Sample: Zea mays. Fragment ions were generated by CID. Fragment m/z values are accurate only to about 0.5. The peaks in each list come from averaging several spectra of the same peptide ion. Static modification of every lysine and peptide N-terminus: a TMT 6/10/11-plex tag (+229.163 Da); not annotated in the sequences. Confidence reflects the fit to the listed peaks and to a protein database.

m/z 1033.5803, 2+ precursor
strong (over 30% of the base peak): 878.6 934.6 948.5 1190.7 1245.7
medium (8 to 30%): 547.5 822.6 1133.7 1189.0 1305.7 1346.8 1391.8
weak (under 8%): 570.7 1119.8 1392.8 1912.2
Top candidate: GLFQSDAALITDAASK
How sure: strong, 90%
Mods: only the fixed ones
Formula: C86[13C]8H154N20[15N]2O29
Calculated mass: 2065.1461 Da
Bonds covered: 6 of 15
Marked peaks: 547.5 [b3], 934.6 [y7], 948.5 [b7], 1245.7 [b10], 1346.8 [b11], 1391.8 [y12], 1392.8 [y12 isotope]